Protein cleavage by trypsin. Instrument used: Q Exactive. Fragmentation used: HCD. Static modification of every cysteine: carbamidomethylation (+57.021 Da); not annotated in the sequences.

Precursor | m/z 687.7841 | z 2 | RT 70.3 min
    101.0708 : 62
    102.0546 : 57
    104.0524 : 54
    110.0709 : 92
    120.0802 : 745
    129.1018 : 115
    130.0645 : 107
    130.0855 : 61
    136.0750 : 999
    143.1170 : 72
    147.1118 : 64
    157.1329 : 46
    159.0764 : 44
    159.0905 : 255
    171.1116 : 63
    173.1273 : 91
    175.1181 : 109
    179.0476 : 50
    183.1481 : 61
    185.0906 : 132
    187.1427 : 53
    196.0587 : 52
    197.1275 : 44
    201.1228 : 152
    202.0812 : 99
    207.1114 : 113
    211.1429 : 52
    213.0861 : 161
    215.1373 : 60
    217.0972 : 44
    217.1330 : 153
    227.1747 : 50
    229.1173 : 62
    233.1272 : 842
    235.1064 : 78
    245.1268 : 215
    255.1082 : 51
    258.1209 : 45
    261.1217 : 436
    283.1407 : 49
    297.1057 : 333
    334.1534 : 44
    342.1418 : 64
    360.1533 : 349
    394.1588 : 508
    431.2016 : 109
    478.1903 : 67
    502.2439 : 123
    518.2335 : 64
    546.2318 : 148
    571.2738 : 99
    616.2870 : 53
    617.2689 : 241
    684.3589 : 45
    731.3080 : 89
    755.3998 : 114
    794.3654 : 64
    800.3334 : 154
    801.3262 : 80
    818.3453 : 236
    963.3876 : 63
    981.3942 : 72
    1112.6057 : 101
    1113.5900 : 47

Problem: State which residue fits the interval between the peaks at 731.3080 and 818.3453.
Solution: Measured gap 87.0373 versus residue mass 87.0320: a match to serine (S).

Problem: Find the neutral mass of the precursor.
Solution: (m/z − 1.00728) × 2 = 1373.554 Da.

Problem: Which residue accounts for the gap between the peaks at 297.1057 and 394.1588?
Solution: Subtraction gives 97.0531, which matches the residue mass of proline (P) (97.0528).

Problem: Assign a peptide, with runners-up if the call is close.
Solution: DPFWANSYPYD (high, 99%)

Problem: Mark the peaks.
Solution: 136.0750 is imm. Y; 233.1272 is YP-CO internal; 120.0802 is imm. F; 394.1588 is y3; 261.1217 is YP internal; 360.1533 is b3; 297.1057 is y2; 159.0905 is imm. W; 617.2689 is b5; 818.3453 is b7; 245.1268 is PF internal; 213.0861 is b2; 800.3334 is b7-H2O; 217.1330 is PF-CO internal; 546.2318 is b4; 185.0906 is a2; 502.2439 is PFWA internal; 202.0812 is NS internal; 731.3080 is b6; 342.1418 is b3-H2O; 518.2335 is a4; 963.3876 is b8-H2O; 616.2870 is PFWAN internal; 258.1209 is WA internal; 334.1534 is FW internal

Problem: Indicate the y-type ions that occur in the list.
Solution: y2 and y3.

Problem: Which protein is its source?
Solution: Lactoperoxidase (LPO, P22079), residues 682 to 692.